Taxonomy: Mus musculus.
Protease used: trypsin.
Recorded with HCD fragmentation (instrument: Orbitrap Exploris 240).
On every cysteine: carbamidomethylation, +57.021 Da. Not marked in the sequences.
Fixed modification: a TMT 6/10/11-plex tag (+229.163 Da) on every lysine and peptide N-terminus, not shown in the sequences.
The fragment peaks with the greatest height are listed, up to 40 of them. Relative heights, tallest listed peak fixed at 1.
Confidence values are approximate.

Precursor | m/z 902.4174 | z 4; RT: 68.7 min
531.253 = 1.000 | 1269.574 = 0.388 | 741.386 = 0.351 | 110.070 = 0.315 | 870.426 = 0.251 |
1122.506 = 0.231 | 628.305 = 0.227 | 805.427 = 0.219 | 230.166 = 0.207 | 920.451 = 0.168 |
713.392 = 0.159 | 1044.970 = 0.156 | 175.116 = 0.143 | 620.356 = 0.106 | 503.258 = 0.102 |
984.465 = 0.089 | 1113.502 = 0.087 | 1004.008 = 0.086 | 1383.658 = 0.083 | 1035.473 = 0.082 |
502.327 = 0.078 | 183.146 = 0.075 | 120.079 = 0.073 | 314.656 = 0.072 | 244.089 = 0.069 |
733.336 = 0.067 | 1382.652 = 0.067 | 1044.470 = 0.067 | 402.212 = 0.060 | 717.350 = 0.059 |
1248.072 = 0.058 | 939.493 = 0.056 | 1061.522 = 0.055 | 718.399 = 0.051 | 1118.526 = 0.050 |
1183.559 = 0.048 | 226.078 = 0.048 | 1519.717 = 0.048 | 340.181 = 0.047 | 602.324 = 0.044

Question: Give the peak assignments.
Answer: 531.253 b3; 1269.574 y11; 741.386 b5; 110.070 imm. H; 870.426 b6; 1122.506 y10; 628.305 b4; 805.427 y7; 230.166 intact tag; 920.451 y8; 713.392 a5; 1044.970 b14++ isotope; 175.116 y1; 503.258 a3; 984.465 b7; 1113.502 b8; 1383.658 y12 isotope; 1035.473 b14-H2O++; 502.327 y4; 120.079 imm. F; 244.089 EN internal; 1382.652 y12; 1044.470 b14++; 402.212 b2; 717.350 DDEK internal; 718.399 y6; 1118.526 y17++; 226.078 EN-H2O internal; 1519.717 y13; 340.181 EPI internal; 602.324 DEK internal

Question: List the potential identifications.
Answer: DGEPIENEEEDDEKHIFSDDSSELTIR - almost certain